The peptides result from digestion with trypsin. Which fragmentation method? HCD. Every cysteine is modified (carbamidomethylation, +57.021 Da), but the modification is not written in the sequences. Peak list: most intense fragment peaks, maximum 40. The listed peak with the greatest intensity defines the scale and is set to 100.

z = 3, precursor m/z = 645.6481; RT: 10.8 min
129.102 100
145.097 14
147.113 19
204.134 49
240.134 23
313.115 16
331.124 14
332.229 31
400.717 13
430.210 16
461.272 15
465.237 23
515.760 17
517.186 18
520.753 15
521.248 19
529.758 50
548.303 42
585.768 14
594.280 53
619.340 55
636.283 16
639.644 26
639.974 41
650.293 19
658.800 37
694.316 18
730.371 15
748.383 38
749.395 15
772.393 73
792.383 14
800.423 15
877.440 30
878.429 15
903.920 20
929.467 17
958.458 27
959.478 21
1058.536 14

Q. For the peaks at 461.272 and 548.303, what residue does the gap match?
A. The interval measures 87.031 and matches serine (S), residue mass 87.032.

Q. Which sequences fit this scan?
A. KKREEEEEEEASEKGK (confident, 99%)

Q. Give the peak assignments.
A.
129.102  b2++
147.113  y1
204.134  y2
332.229  y3
400.717  b6++
430.210  y8-H2O++
461.272  y4
465.237  b7++
520.753  b8-H2O++
521.248  b8-NH3++
529.758  b8++
548.303  y5
585.768  b9-NH3++
594.280  b9++
619.340  y6
639.644  precursor-H2O+++
639.974  precursor-NH3+++
650.293  b10-NH3++
658.800  b10++
694.316  b11++
730.371  y7-H2O
748.383  y7
800.423  b6
903.920  y15++
929.467  b7

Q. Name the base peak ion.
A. It is b2++ at m/z 129.102: the first 2 residues (KK), charge 2+.